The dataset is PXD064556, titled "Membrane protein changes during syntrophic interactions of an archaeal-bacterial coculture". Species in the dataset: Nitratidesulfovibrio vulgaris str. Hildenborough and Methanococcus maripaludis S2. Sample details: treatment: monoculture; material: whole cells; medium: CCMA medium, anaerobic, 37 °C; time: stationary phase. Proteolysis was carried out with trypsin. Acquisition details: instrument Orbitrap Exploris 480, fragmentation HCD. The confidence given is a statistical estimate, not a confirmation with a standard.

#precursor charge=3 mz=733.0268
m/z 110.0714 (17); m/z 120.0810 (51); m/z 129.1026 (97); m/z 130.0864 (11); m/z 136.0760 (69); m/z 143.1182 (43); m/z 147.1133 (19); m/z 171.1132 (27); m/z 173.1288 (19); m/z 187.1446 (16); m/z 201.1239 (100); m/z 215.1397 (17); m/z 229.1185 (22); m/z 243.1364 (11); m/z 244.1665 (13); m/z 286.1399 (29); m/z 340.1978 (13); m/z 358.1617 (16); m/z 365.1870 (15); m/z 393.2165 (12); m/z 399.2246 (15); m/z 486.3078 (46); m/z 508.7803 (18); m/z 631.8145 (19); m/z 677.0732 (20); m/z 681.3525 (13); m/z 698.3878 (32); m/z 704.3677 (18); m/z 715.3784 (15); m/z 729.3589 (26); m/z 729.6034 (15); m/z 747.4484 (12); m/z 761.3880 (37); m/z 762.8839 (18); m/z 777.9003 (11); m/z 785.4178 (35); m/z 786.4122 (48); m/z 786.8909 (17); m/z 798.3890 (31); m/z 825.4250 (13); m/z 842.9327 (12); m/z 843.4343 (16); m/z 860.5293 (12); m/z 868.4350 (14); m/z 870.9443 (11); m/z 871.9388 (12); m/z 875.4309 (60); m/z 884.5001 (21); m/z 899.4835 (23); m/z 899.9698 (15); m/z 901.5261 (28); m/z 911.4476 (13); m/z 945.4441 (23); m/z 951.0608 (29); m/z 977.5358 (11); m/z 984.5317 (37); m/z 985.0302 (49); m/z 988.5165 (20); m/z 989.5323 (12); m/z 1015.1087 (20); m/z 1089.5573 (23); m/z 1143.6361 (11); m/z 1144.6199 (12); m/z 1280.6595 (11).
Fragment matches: y1 +K 147.1133 | y3 +MS 365.1870 | y6 +PEI 704.3677 | y7 +G 761.3880 | y8 +N 875.4309 | y9 +I 988.5165 | y10 +T 1089.5573 | b2 +AV 171.1132 | b10 945.4441 | y1-H2O 129.1026 | y1-NH3 130.0864 | a2 143.1182 | Imm-F 120.0810 | Imm-Y 136.0760
ID: AVANEAGANFYTINGPEIMSK
Confidence: 50%
Competing matches: AVANEAGANFYTINGPELMSK, 50%
The I/L forms fit the peaks equally well.
Measured neutral mass: 2196.059 Da
Further peaks fit a co-eluting peptide: DIGLIIHMSAGTSISPDPNKK, charge 3, m/z 732.06; its peaks: b2 229.1185 | b3 286.1399 | b4 399.2246 | y4 486.3078 | y6 698.3878 | y7 785.4178